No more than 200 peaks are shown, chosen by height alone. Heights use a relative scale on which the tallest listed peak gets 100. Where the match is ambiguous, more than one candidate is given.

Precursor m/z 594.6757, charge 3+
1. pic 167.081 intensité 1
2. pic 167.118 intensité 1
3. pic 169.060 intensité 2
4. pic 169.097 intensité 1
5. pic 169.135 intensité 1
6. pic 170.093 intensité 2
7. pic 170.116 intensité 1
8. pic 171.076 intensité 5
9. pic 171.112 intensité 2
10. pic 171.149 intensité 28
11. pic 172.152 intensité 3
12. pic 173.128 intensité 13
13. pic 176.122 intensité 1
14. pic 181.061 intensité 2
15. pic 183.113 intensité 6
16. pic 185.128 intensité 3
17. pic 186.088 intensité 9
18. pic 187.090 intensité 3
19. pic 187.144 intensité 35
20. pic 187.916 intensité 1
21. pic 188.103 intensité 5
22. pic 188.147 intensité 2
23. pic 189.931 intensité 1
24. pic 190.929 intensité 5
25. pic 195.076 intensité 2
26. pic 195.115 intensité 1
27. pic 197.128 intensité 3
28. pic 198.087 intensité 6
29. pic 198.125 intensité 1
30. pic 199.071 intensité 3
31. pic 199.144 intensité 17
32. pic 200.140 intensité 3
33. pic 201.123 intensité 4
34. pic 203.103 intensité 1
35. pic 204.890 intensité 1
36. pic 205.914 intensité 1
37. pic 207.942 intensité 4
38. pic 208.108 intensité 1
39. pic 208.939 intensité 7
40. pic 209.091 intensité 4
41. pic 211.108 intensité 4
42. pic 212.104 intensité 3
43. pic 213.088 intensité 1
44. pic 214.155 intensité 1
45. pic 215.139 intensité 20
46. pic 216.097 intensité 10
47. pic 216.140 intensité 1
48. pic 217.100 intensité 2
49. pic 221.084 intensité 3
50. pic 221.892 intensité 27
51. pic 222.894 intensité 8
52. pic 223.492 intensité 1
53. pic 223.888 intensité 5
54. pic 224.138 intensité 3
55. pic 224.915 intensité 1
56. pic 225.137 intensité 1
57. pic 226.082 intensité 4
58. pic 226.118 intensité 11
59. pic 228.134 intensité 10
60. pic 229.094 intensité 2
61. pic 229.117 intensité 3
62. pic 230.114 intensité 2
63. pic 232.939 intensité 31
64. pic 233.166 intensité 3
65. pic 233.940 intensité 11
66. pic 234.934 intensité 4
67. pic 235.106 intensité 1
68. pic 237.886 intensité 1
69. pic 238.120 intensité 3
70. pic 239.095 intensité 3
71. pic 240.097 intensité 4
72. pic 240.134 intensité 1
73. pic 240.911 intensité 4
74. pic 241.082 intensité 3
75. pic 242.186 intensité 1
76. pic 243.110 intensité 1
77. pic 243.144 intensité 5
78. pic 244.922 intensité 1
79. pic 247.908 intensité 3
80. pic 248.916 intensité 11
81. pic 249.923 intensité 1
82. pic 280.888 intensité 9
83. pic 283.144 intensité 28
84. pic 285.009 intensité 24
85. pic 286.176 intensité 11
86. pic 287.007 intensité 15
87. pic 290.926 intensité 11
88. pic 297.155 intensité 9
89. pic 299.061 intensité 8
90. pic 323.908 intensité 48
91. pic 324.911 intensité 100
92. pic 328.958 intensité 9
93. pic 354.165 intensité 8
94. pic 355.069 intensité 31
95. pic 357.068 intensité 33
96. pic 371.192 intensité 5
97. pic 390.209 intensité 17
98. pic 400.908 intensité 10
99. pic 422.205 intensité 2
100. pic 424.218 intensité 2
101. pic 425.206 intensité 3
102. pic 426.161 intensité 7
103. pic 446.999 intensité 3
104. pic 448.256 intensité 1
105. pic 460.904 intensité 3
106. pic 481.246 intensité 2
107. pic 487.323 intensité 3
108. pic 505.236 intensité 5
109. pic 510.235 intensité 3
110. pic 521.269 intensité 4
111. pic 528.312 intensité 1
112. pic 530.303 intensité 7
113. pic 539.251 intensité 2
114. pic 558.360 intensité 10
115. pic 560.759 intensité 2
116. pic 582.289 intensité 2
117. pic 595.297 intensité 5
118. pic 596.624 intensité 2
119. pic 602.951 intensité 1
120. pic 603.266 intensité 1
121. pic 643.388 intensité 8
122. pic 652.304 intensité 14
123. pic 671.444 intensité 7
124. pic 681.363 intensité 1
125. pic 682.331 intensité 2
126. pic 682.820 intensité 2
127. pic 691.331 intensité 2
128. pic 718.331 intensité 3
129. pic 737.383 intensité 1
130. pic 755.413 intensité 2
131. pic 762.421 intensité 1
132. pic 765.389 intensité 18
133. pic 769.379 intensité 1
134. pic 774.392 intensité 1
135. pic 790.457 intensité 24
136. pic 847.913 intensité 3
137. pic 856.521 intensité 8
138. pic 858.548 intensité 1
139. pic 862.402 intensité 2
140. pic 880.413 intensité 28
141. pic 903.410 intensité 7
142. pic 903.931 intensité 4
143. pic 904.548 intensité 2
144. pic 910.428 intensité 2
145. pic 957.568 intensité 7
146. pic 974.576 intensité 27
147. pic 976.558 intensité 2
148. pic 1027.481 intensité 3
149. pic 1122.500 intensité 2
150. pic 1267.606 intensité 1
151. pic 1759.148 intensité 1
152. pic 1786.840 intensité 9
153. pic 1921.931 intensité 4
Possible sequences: {"VVVVENNATGQLANILK": "good"}
Calculated monoisotopic mass: 1781.0047 Da
Error: +0.3 ppm
Matched intensity: 11%
Cleavages seen: 7 of 16
Protein: Acceptor oxidoreductase, alpha subunit (BG04_1031, A0A0B6ARH1)
Protein positions: 530-546
Taxon: Priestia megaterium
Assigned peaks:
187.144 y3++
487.323 y4+
558.360 y5+
671.444 y6+
856.521 y8+
957.568 y9+
199.144 b2+
242.186 y2-H2O+
737.383 b7-NH3+
171.149 a2+
172.152 a2+ isotope

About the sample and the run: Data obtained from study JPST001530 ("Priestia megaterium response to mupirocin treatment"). Biological source: Priestia megaterium NBRC 15308 = ATCC 14581. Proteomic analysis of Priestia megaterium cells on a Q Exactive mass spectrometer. Sample details: strain: NBRC 15308 (ATCC 14581). The proteins had been digested by trypsin. Spectra from Q Exactive.